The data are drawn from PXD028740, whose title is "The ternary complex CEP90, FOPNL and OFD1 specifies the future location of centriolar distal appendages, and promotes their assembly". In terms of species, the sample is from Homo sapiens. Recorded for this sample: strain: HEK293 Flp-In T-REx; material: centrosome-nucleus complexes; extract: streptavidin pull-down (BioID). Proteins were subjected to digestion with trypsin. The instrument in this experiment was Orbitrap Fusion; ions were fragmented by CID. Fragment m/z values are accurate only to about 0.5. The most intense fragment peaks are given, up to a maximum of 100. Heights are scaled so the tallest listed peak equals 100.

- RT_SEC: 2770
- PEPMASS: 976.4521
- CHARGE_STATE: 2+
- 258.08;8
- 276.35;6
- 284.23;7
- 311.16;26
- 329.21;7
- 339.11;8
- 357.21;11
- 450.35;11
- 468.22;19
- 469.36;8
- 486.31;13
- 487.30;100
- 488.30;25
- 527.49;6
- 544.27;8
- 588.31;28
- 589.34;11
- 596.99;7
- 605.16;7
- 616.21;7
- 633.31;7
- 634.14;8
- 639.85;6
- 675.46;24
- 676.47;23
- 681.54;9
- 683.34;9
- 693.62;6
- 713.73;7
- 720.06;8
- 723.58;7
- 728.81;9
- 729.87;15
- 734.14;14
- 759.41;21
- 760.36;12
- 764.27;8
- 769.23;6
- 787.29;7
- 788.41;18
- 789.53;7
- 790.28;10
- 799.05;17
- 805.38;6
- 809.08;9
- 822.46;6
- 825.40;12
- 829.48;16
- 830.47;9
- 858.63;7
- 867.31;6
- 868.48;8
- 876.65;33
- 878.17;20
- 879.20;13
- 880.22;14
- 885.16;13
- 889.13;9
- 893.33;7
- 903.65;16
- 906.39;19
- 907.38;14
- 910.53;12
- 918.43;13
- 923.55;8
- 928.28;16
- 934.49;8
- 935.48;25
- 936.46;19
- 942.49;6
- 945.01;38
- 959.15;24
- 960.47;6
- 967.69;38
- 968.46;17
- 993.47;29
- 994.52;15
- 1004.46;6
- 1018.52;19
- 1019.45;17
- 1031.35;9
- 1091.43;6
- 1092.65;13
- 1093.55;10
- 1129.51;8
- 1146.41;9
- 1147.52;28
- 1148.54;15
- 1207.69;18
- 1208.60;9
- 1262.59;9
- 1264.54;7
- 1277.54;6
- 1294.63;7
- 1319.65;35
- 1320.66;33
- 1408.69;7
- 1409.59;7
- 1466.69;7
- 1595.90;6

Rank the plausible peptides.
1. TTVIENSDVSPETESSEK: 0.99

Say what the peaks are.
967.69 precursor-H2O^2
993.47 y9
906.39 y8
1207.69 y11
994.52 y9+i
907.38 y8+i
1092.65 y10
450.35 y4
1093.55 y10+i
1208.60 y11+i
258.08 y2-H2O
544.27 b5
1408.69 y13
284.23 b3-H2O
1409.59 y13+i
1294.63 y12
769.23 y14^2
942.49 b9-NH3
1277.54 y12-NH3
276.35 y2

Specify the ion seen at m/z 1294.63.
Ion: y12. m/z: 1294.63. Corresponds to the last 12 residues (SDVSPETESSEK), charge 1+.

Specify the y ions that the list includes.
y2, y4, y8, y9, y10, y11, y12, y13 and y14.

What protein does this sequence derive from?
Kinectin (KTN1, Q86UP2), residues 1304 to 1321.